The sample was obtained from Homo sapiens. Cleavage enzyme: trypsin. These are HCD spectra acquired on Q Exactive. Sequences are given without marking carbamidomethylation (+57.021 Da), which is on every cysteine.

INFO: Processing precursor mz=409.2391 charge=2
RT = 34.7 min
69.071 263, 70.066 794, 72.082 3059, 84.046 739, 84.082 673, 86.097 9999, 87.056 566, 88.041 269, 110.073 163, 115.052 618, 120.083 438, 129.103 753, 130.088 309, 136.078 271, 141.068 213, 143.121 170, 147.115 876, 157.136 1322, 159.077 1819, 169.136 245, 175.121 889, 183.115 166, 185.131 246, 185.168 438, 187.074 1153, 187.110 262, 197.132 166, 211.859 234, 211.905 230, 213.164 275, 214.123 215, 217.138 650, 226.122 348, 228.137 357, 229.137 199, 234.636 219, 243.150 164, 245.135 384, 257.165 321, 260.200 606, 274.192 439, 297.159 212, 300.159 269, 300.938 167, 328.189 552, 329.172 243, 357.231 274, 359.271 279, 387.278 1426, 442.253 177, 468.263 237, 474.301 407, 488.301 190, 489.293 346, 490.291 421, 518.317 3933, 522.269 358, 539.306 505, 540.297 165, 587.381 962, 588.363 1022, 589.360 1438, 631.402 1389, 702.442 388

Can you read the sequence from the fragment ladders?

Neutral precursor mass: 816.464 Da, from m/z 409.2391 at charge 2+.

Starting from water plus a proton (19.018), the y series reads from the C-terminus:
y1 175.121: +156.103 = R
y2 274.192: +99.071 = V
y3 387.278: +113.086 = L/I
y4 518.317: +131.039 = M
y5 631.402: +113.085 = L/I
y6 702.442: +71.040 = A
Between the last y ion and the whole peptide (MH+): 115.03 = D

The b-ion series, read from the N-terminus, with a start of 1.007 (one proton):
b? 187.074: +186.067 = a gap, perhaps W, or A + D, or E + G
b? 300.159: +113.085 = L/I

The peptide in the match is DAIMIVR, at 816.453 Da by calculation. Note that the steps do not separate L from I.

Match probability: 99%
Matched peaks:
immonium L/I: 86.097
y4: 518.317
immonium V: 72.082
a2: 159.077
y3: 387.278
y5: 631.402
internal AI-CO: 157.136
b2: 187.074
y1: 175.121
internal IM-CO: 217.138
y2: 274.192
internal IV-CO: 185.168
y6: 702.442
internal IM: 245.135
y2-NH3: 257.165
internal IV: 213.164
a1: 88.041
b3: 300.159
internal AI: 185.131